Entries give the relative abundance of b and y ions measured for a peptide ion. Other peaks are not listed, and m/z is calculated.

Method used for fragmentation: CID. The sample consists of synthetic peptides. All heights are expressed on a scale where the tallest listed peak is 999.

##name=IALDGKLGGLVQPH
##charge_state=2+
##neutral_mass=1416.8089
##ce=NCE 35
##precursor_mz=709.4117
# M/Z	RA	ion
253.130	500	y2
298.213	100	b3
381.188	100	y3
384.734	100	b8^2
410.737	50	y8^2
413.239	150	b4
470.261	50	b5
480.257	100	y4
503.296	150	y10^2
560.809	150	y11^2
593.341	100	y5
598.356	250	b6
617.351	450	y12^2
631.877	400	b13^2
650.362	250	y6
652.870	350	y13^2
768.461	200	b8
820.468	599	y8
825.483	150	b9
938.567	250	b10
948.562	150	y9
1005.584	300	y10
1037.635	450	b11
1120.611	150	y11
1165.694	999	b12
1233.695	50	y12
1262.747	150	b13
//

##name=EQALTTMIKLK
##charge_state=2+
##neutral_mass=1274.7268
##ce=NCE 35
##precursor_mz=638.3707
# M/Z	RA	ion
258.108	125	b2
260.197	125	y2
329.146	125	b3
388.292	250	y3
442.230	62	b4
474.302	250	y8^2
501.376	250	y4
508.776	125	b9^2
509.820	375	y9^2
543.277	125	b5
565.318	250	b10^2
573.849	375	y10^2
632.416	125	y5
733.464	437	y6
775.365	62	b7
834.512	999	y7
888.450	125	b8
947.596	437	y8
1016.544	62	b9
1018.633	562	y9
1129.629	187	b10
1146.692	62	y10
//

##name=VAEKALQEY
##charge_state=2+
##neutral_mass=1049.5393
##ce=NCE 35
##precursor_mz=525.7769
# M/Z	RA	ion
171.113	145	b2
182.081	290	y1
300.155	81	b3
311.124	242	y2
370.719	97	b7^2
376.203	16	y6^2
428.250	161	b4
435.240	338	b8^2
439.182	516	y3
440.724	177	y7^2
476.243	467	y8^2
499.287	387	b5
552.266	97	y4
612.372	660	b6
623.304	177	y5
740.430	999	b7
751.398	177	y6
869.473	854	b8
880.441	564	y7
951.478	129	y8
//

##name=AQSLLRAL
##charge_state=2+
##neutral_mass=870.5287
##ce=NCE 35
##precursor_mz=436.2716
# M/Z	RA	ion
132.102	20	y1
200.103	400	b2
203.139	60	y2
287.135	90	b3
335.206	30	b6^2
336.724	10	y6^2
359.240	140	y3
370.724	90	b7^2
400.219	80	b4
472.324	210	y4
513.303	50	b5
585.408	170	y5
669.404	110	b6
672.440	999	y6
740.441	80	b7
//

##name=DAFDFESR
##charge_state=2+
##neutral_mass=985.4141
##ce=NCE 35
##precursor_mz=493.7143
# M/Z	RA	ion
175.119	20	y1
187.071	270	b2
262.151	140	y2
334.140	290	b3
391.194	250	y3
400.682	589	y6^2
436.201	40	y7^2
449.167	250	b4
538.262	390	y4
596.235	130	b5
653.289	959	y5
725.278	90	b6
800.357	999	y6
812.310	30	b7
//

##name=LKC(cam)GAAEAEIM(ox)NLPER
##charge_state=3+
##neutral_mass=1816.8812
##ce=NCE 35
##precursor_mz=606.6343
# M/Z	RA	ion
175.119	20	y1
201.111	20	y3^2
242.186	30	b2
257.653	10	y4^2
304.162	20	y2
314.674	30	y5^2
388.192	90	y6^2
401.214	999	y3
402.217	170	b3
444.734	250	y7^2
459.238	20	b4
465.721	100	b9^2
509.255	40	y8^2
514.298	140	y4
522.263	130	b10^2
530.276	50	b5
544.774	90	y9^2
595.781	150	b11^2
601.313	20	b6
628.341	310	y5
644.814	60	y11^2
652.802	180	b12^2
680.332	20	y12^2
709.344	370	b13^2
730.355	140	b7
757.871	40	b14^2
775.377	380	y6
788.858	100	y14^2
801.392	80	b8
822.392	70	b15^2
852.906	20	y15^2
888.461	120	y7
930.435	200	b9
1017.503	20	y8
1043.519	60	b10
1088.541	20	y9
//

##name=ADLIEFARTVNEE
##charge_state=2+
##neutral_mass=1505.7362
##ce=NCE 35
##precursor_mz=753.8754
# M/Z	RA	ion
277.103	40	y2
300.155	110	b3
374.185	60	y6^2
391.146	310	y3
413.239	50	b4
458.748	20	b8^2
490.214	50	y4
509.272	20	b9^2
542.282	160	b5
547.759	20	y9^2
558.806	70	b10^2
591.262	180	y5
604.301	30	y10^2
615.828	120	b11^2
660.843	20	y11^2
680.349	639	b12^2
689.350	310	b6
718.357	50	y12^2
747.363	120	y6
760.388	50	b7
818.400	360	y7
916.489	420	b8
965.469	539	y8
1017.536	140	b9
1094.511	240	y9
1116.605	999	b10
1207.595	40	y10
1230.648	320	b11
1359.690	20	b12
//

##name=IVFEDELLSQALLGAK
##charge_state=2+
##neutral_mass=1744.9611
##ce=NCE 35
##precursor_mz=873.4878
# M/Z	RA	ion
275.171	156	y3
360.228	62	b3
388.255	156	y4
489.271	78	b4
501.340	297	y5
507.321	47	y10^2
571.843	31	y11^2
572.377	297	y6
604.298	62	b5
629.356	140	y12^2
693.877	78	y13^2
700.435	297	y7
733.340	187	b6
767.412	421	y14^2
787.467	999	y8
846.424	843	b7
900.551	375	y9
959.508	453	b8
1013.635	265	y10
1046.540	172	b9
1142.678	109	y11
1174.599	172	b10
1245.636	281	b11
1257.705	219	y12
1358.720	265	b12
1386.747	78	y13
1471.804	437	b13
1528.826	47	b14
1533.816	109	y14
1599.863	265	b15
//

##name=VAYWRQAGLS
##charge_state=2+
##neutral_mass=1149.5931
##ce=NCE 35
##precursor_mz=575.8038
# M/Z	RA	ion
171.113	20	b2
219.134	30	y2
276.155	30	y3
334.176	50	b3
347.193	20	y4
438.230	90	b7^2
466.741	80	b8^2
475.251	40	y5
490.751	649	y8^2
520.255	50	b4
523.283	999	b9^2
526.270	40	y9^2
631.352	170	y6
676.357	60	b5
804.415	60	b6
817.432	190	y7
875.452	240	b7
932.474	150	b8
980.495	160	y8
1045.558	30	b9
1051.532	20	y9
//

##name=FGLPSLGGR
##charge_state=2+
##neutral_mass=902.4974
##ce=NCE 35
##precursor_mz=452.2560
# M/Z	RA	ion
201.627	10	y4^2
205.097	120	b2
289.162	40	y3
293.669	220	y6^2
318.181	270	b3
350.211	160	y7^2
402.246	20	y4
415.234	20	b4
489.278	70	y5
586.331	999	y6
615.350	30	b6
699.415	30	y7
756.436	20	y8
//

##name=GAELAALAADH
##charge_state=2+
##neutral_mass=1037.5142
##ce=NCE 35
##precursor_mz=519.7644
# M/Z	RA	ion
156.077	140	y1
258.108	110	b3
263.635	20	y5^2
271.104	140	y2
342.141	709	y3
371.193	260	b4
391.214	10	y8^2
413.178	999	y4
442.230	529	b5
455.735	140	y9^2
491.254	70	y10^2
513.267	140	b6
526.262	260	y5
597.299	809	y6
626.351	799	b7
668.336	589	y7
697.388	789	b8
768.425	190	b9
781.420	180	y8
883.452	40	b10
910.463	30	y9
//

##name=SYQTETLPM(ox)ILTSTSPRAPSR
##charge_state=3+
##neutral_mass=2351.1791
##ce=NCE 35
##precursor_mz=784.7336
# M/Z	RA	ion
251.103	20	b2
359.204	10	y3
379.161	30	b3
480.209	60	b4
530.281	20	y10^2
586.823	30	y11^2
609.251	80	b5
643.365	10	y12^2
710.299	50	b6
765.409	999	y14^2
770.427	50	y7
821.951	270	y15^2
823.383	110	b7
872.475	789	y16^2
936.996	230	y17^2
987.520	579	y18^2
1051.549	90	y19^2
1067.471	10	b9
//

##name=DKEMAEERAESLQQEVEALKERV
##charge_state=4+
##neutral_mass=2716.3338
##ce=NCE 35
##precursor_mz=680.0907
# M/Z	RA	ion
215.475	31	y5^3
244.129	62	b2
274.187	62	y2
358.227	125	y6^2
373.172	125	b3
403.230	125	y3
422.748	62	y7^2
472.282	219	y8^2
495.221	62	b8^2
504.212	62	b4
506.568	62	b13^3
531.325	312	y4
536.803	94	y9^2
549.254	94	b14^3
553.297	31	y14^3
575.249	125	b5
576.976	94	y15^3
592.269	156	b15^3
595.261	125	b10^2
600.833	125	y10^2
625.291	375	b16^3
629.009	375	y16^3
638.777	187	b11^2
644.409	281	y5
664.862	219	y11^2
668.306	219	b17^3
672.024	468	y17^3
695.319	156	b12^2
704.292	156	b6
715.446	468	y6
721.404	94	y12^2
729.679	62	b19^3
738.717	281	y19^3
759.349	219	b13^2
764.920	125	y13^2
772.378	62	b20^3
782.397	749	y20^3
815.392	156	b21^3
823.378	156	b14^2
825.411	999	y21^3
829.441	125	y14^2
833.335	94	b7
844.489	406	y7
864.960	94	y15^2
867.426	156	b22^3
868.110	125	y22^3
887.899	219	b15^2
937.433	94	b16^2
943.010	31	y16^2
943.557	187	y8
1001.955	62	b17^2
1037.473	94	b18^2
1072.053	31	y18^2
1072.600	94	y9
1094.015	31	b19^2
1200.658	31	y10
//

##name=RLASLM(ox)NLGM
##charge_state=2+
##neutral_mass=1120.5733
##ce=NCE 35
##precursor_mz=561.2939
# M/Z	RA	ion
207.080	240	y2
270.192	30	b2
320.164	50	y3
341.230	140	b3
344.694	30	b6^2
401.716	180	b7^2
428.262	50	b4
434.207	90	y4
458.258	999	b8^2
486.768	539	b9^2
541.346	150	b5
581.242	90	y5
688.381	170	b6
694.326	40	y6
781.358	100	y7
802.424	280	b7
852.395	30	y8
915.508	719	b8
972.530	300	b9
//